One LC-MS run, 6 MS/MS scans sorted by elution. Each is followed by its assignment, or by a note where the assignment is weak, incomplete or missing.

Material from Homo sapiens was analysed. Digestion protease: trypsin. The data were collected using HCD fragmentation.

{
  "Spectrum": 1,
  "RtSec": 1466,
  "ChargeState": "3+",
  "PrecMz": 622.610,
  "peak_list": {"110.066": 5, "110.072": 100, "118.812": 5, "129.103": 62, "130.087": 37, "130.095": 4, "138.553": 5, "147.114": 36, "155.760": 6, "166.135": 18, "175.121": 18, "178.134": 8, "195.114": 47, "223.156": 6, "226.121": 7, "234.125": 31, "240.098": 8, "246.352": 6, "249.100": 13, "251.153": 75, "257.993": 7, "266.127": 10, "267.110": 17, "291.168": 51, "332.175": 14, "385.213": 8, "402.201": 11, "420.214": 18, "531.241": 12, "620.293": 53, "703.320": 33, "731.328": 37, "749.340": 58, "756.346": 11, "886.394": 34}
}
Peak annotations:
  147.114 y1 +K
  291.168 y3 +GS
  420.214 y4 +E
  620.293 y6 +AE
  749.340 y7 +E
  886.394 y8 +H
  129.103 y1-H2O
  130.087 y1-NH3
  402.201 y4-H2O
  531.241 y5-H2O
  266.127 y5-H2O 2+
  731.328 y7-H2O
  195.114 b2-H2O
  332.175 b3-H2O
  703.320 b6-H2O
  223.156 int LH-CO
  249.100 int HE-H2O
  251.153 int LH
  267.110 int HE
  110.072 imm H
Best candidate: (ac)-GLHQQDC(cam)VHEAEEGSK
Est. probability: 0.90
Other contenders: nothing close
Molecular formula: C75H116N24O30S; Bond coverage: 6 of 15; Organism: Homo sapiens

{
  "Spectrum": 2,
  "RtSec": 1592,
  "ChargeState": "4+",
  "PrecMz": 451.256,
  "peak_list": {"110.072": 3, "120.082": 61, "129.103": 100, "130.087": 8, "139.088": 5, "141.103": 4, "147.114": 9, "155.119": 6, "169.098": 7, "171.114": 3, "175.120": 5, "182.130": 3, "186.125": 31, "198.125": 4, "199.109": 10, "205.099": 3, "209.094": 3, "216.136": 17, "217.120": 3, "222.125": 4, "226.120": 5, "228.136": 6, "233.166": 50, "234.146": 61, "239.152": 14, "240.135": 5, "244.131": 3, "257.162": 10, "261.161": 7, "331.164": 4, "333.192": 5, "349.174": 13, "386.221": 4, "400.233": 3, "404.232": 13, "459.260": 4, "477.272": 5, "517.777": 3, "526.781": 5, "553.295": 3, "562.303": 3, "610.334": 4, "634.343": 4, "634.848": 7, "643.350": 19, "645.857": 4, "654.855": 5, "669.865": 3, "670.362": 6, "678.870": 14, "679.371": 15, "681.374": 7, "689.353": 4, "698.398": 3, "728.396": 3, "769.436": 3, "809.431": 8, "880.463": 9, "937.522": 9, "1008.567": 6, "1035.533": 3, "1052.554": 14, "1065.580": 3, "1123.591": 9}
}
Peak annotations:
  147.114 y1 +K
  234.146 y2 +S
  349.174 y3 +D
  477.272 y4 +K
  643.350 y11 2+
  678.870 y12 2+ +A
  386.221 y14 4+ +GK
  261.161 b2 +LF
  129.103 y1-H2O
  130.087 y1-NH3
  216.136 y2-H2O
  217.120 y2-NH3
  331.164 y3-H2O
  459.260 y4-H2O
  634.343 y11-H2O 2+
  669.865 y12-H2O 2+
  670.362 y12-NH3 2+
  654.855 b12-NH3 2+
  233.166 a2
  141.103 int AP-CO
  169.098 int AP
  186.125 int GK
  205.099 int FG
  244.131 int KD
  257.162 int QK
  333.192 int FGK
  404.232 int FGKA
  610.334 int PLREN
  681.374 int PLRENA
  120.082 imm F
  679.371 y12 2+ isotope
Best candidate: LFGKAPLRENAQKDSK
Est. probability: 0.90
Other contenders: nothing close
Molecular formula: C79H132N24O24; Bond coverage: 7 of 15; Organism: Homo sapiens

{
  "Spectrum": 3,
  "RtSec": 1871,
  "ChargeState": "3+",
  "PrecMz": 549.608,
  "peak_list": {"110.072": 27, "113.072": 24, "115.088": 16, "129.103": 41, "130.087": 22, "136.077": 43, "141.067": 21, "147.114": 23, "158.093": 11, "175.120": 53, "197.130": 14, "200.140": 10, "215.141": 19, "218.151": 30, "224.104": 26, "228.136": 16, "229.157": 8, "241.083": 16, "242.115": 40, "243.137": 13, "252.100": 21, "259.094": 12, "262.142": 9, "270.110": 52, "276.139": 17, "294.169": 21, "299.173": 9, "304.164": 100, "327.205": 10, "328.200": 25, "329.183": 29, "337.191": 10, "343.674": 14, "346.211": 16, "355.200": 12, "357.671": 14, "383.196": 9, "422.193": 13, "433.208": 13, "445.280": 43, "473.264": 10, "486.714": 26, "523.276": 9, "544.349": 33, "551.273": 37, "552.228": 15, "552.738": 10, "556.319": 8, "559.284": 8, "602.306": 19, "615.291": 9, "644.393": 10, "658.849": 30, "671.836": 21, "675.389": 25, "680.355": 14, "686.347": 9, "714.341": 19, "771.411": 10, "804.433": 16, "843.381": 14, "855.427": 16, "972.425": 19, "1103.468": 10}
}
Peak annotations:
  147.114 y1 +K
  218.151 y2 +A
  346.211 y3 +Q
  445.280 y4 +V
  544.349 y5 +V
  675.389 y6 +M
  804.433 y7 +E
  294.169 b2 +HR
  551.273 b4 +QQ(deam)
  276.139 b4 2+
  714.341 b5 +Y
  357.671 b5 2+
  843.381 b6 +E
  422.193 b6 2+
  972.425 b7 +E
  486.714 b7 2+
  1103.468 b8 +M
  129.103 y1-H2O
  130.087 y1-NH3
  200.140 y2-H2O
  328.200 y3-H2O
  329.183 y3-NH3
  523.276 a4
  299.173 int VQA
  327.205 int VVQ
  110.072 imm H
  136.077 imm Y
Best candidate: HRQQ(deam)YEEMVVQAK
Est. probability: 0.55
Other contenders: HRQ(deam)QYEEMVVQAK - 0.45
Same sequence; the site is what is uncertain.
Organism: Homo sapiens

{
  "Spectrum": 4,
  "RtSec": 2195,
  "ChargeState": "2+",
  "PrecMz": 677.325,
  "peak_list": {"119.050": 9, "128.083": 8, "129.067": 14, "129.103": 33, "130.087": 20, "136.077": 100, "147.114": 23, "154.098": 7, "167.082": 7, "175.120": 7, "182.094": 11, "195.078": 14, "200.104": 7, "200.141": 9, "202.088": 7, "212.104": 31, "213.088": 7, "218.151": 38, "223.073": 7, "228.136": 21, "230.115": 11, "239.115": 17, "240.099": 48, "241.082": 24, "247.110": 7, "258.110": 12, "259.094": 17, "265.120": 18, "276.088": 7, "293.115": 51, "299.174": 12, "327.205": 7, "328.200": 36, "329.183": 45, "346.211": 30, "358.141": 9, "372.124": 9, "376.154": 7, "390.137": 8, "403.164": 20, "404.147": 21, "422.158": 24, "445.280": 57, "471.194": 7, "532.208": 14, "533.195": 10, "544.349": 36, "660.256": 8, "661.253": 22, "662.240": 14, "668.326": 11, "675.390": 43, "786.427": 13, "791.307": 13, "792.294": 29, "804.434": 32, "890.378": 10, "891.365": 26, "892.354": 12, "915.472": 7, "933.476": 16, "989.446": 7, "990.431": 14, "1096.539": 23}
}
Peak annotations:
  147.114 y1 +K
  218.151 y2 +A
  346.211 y3 +Q
  445.280 y4 +V
  544.349 y5 +V
  675.390 y6 +M
  804.434 y7 +E
  933.476 y8 +E
  1096.539 y9 +Y
  258.110 b2 +QQ(deam)
  129.103 y1-H2O
  130.087 y1-NH3
  200.141 y2-H2O
  328.200 y3-H2O
  329.183 y3-NH3
  786.427 y7-H2O
  915.472 y8-H2O
  240.099 b2-H2O
  241.082 b2-NH3
  403.164 b3-H2O
  404.147 b3-NH3
  532.208 b4-H2O
  533.195 b4-NH3
  661.253 b5-H2O
  662.240 b5-NH3
  792.294 b6-H2O
  891.365 b7-H2O
  990.431 b8-H2O
  230.115 a2
  668.326 precursor-H2O 2+
  200.104 int QA
  228.136 int VQ
  259.094 int EE
  265.120 int Q(deam)Y-CO
  293.115 int Q(deam)Y
  299.174 int VQA
  327.205 int VVQ
  372.124 int EEM-H2O
  390.137 int EEM
  422.158 int Q(deam)YE
  136.077 imm Y
Best candidate: QQ(deam)YEEMVVQAK
Est. probability: 0.95
Other contenders: nothing close
Molecular formula: C58H92N14O21S; Bond coverage: 9 of 10; Organism: Homo sapiens

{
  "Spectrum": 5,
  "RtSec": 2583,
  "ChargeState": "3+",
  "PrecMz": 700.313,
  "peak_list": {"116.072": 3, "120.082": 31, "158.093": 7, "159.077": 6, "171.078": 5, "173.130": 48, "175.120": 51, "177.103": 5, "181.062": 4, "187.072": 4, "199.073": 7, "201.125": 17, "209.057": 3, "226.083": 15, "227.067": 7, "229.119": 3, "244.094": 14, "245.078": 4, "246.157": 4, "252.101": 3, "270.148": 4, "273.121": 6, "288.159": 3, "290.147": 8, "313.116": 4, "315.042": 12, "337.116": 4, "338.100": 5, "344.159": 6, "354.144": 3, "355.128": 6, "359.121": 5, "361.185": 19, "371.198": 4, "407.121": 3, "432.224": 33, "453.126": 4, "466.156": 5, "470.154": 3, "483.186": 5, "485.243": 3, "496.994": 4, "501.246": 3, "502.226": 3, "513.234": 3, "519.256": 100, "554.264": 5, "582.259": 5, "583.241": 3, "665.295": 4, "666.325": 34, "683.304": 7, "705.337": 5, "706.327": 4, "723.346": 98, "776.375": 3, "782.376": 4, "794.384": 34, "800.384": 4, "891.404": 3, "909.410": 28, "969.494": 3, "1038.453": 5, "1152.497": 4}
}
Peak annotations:
  175.120 y1 +R
  290.147 y2 +D
  361.185 y3 +A
  432.224 y4 +A
  519.256 y5 +S
  666.325 y6 +F
  723.346 y7 +G
  794.384 y8 +A
  909.410 y9 +D
  1038.453 y10 +E
  1152.497 y11 +N
  201.125 b2 +SL
  288.159 b3 +S
  158.093 y1-NH3
  273.121 y2-NH3
  344.159 y3-NH3
  501.246 y5-H2O
  502.226 y5-NH3
  705.337 y7-H2O
  776.375 y8-H2O
  891.404 y9-H2O
  270.148 b3-H2O
  371.198 b4-H2O
  485.243 b6-H2O
  800.384 b9-H2O
  173.130 a2
  159.077 int TG
  187.072 int DA
  226.083 int EN-H2O
  227.067 int ED-H2O
  229.119 int EV
  244.094 int EN
  245.078 int ED
  359.121 int NED
  120.082 imm F
Best candidate: SLSTGGSEVENEDAGFSAADR
Est. probability: 0.99
Other contenders: nothing close
Molecular formula: C84H131N25O38; Bond coverage: 13 of 20; Organism: Homo sapiens

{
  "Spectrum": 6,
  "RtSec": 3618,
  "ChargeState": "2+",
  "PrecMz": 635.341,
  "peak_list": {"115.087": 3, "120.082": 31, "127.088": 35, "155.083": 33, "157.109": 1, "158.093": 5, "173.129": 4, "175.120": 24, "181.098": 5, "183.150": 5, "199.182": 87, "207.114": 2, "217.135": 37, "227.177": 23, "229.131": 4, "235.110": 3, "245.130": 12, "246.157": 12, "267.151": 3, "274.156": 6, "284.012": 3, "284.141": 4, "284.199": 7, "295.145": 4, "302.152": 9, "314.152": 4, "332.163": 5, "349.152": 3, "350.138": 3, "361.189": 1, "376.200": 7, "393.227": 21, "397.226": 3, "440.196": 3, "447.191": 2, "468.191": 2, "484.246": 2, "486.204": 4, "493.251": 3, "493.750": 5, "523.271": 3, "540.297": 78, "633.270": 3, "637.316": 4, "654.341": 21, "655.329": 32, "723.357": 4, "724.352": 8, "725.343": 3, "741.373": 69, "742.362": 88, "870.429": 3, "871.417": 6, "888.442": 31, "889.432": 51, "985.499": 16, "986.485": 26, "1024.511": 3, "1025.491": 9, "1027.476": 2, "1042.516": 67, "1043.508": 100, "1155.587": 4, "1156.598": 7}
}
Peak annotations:
  175.120 y1 +R
  246.157 y2 +A
  393.227 y3 +F
  540.297 y4 +F
  654.341 y5 +N
  741.373 y6 +S
  888.442 y7 +F
  985.499 y8 +P
  493.251 y8 2+
  1042.516 y9 +G
  227.177 b2 +IL
  284.199 b3 +G
  157.109 y1-H2O
  158.093 y1-NH3
  229.131 y2-NH3
  376.200 y3-NH3
  523.271 y4-NH3
  637.316 y5-NH3
  723.357 y6-H2O
  724.352 y6-NH3
  870.429 y7-H2O
  871.417 y7-NH3
  484.246 y8-H2O 2+
  1024.511 y9-H2O
  1025.491 y9-NH3
  199.182 a2
  127.088 int GP-CO
  155.083 int GP
  207.114 int FS-CO
  217.135 int PF-CO
  235.110 int FS
  245.130 int PF
  267.151 int FF-CO
  295.145 int FF
  302.152 int GPF
  314.152 int PFS-H2O
  332.163 int PFS
  349.152 int FSN
  120.082 imm F
  493.750 y8 2+ isotope
Best candidate: ILGPFSNFFAR as its M+1 isotope
Est. probability: 0.65
Other contenders: ILGPFSN(deam)FFAR - 0.25
The 1 Da shift has two readings: isotope or deamidation.
Organism: Homo sapiens